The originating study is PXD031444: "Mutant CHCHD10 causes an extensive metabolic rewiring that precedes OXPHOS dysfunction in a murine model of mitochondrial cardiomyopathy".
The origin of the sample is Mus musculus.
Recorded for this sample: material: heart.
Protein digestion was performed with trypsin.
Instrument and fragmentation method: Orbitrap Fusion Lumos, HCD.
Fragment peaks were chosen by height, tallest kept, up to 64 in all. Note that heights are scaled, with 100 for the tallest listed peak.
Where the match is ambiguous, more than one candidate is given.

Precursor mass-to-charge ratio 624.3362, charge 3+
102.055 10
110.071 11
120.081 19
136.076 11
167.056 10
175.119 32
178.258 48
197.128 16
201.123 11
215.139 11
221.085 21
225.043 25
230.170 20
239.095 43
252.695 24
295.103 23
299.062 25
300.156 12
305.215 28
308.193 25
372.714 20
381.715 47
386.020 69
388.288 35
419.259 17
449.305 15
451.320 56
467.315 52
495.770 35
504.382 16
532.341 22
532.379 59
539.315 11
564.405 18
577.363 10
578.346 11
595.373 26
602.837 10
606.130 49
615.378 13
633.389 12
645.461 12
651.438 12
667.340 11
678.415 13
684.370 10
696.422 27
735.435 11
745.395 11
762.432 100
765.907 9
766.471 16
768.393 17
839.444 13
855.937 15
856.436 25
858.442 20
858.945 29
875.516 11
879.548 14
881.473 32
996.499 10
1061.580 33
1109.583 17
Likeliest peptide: [TMTpro]-RWDLDLTYVTER, 99%
Mods: a TMTpro tag on the N-terminus; Chemical formula: C78[13C]7H132N20[15N]2O25; Precursor mass error: -2.2 ppm; Protein match: Tensin-2 (Tns2, Q8CGB6); Location: 128-139; Protein's organism: Mus musculus; Stretches of unproven order: R1-D3, V9-E11
What each peak is: b3++ 381.715, b5++ 495.770, y1 175.119, y7 881.473, whole tag 305.215, b3-H2O++ 372.714, y9 1109.583, y6 768.393, imm(Y) 136.076, y5 667.340, b3-NH3 745.395, b8++ 684.370, imm(E) 102.055, y8 996.499, b7++ 602.837